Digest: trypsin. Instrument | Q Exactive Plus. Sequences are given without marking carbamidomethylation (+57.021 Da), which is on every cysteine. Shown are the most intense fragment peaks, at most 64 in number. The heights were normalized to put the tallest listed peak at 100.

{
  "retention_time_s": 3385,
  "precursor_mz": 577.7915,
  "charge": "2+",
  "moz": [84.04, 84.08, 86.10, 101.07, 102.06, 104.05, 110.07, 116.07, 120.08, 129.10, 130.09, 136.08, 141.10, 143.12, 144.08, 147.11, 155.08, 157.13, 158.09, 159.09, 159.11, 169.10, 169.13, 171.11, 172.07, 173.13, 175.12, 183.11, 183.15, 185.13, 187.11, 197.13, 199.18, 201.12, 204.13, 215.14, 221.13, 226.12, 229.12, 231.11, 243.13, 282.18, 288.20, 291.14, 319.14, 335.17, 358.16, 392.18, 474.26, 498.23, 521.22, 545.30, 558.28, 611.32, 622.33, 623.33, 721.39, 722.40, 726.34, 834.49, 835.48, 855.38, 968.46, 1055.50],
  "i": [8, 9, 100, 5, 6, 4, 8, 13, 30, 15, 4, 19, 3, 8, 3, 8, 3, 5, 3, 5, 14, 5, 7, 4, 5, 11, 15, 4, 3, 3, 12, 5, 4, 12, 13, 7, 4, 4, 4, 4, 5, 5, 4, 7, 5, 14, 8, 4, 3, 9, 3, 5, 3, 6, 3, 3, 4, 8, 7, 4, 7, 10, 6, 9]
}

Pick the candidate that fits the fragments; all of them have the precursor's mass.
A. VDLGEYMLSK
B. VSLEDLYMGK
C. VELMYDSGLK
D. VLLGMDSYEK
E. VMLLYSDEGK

B, i.e. VSLEDLYMGK.

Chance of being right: 99%
Peaks accounted for: y1 = 147.11, y2 = 204.13, y3 = 335.17, y4 = 498.23, y5 = 611.32, y6 = 726.34, y7 = 855.38, y8 = 968.46, y9 = 1055.50, b2 = 187.11, y1-18 = 129.10, y1-17 = 130.09, b2-18 = 169.10, b3-18 = 282.18, a2 = 159.11, SL-28 internal = 173.13, SL-18 internal = 183.11, SL internal = 201.12, LE-28 internal = 215.14, DL internal = 229.12, LE internal = 243.13, LED internal = 358.16, DLY internal = 392.18, EDLY internal = 521.22, E-18 immonium = 84.04, K-17 immonium = 84.08, L/I immonium = 86.10, E immonium = 102.06, M immonium = 104.05, Y immonium = 136.08